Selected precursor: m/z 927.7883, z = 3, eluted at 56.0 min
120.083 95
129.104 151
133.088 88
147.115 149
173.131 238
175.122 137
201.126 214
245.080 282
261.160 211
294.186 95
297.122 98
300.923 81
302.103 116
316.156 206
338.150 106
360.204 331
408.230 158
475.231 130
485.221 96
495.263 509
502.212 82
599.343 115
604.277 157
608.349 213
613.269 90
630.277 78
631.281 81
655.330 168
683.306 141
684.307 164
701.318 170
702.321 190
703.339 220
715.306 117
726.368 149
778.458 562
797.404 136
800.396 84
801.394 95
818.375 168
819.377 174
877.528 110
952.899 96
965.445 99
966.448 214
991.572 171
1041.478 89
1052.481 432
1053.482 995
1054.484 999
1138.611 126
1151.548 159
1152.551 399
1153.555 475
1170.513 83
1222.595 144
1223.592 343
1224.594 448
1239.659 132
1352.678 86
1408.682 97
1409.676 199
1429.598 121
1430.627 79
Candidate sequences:
1) AEHFGIAAEDESGDLTM[+15.9949]NVGLLSFNK [very high, 99%]
PTMs: oxidation on M17 | Chemical formula: C120H185N31O43S | Calculated mass: 2780.2963 Da | Explained intensity: 29% | Bonds covered: 18 of 25 | Protein: Dipeptidase PepV (CNY62_01645, A0A1D2LZC5) | Observed mass: 2780.343 Da | Order not shown by the fragments: A1-H3, G5-I6, E9-D10, S12-D14, G20-L21
Peak annotations: 120.083 is immonium F, 129.104 is y1-H2O+, 147.115 is y1+, 261.160 is y2+, 338.150 is b3+, 408.230 is y3+, 485.221 is b4+, 495.263 is y4+, 608.349 is y5+, 655.330 is b6+, 715.306 is b14++, 726.368 is b7+, 778.458 is y7+, 797.404 is b8+, 877.528 is y8+, 991.572 is y9+, 1041.478 is b10+, 1138.611 is y10+, 1170.513 is b11+, 1222.595 is y23++, 1239.659 is y11+, 1429.598 is b14+
Probably co-isolated: SLDEGQAVSFDVEDGQR/2 at m/z 926.43, with 175.122 is y1+, 201.126 is b2+, 316.156 is b3+, 360.204 is y3+, 475.231 is y4+, 604.277 is y5+, 701.318 is b7+, 818.375 is y7+, 965.445 is y8+, 1052.481 is y9+, 1151.548 is y10+

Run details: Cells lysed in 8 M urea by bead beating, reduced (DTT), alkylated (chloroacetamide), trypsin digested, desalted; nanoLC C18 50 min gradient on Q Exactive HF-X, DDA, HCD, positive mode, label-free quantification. The sample: material: bacterial cells; medium: meat simulation medium; time: exponential growth phase. The digesting enzyme was trypsin. MS/MS on Q Exactive HF-X, fragmentation by HCD.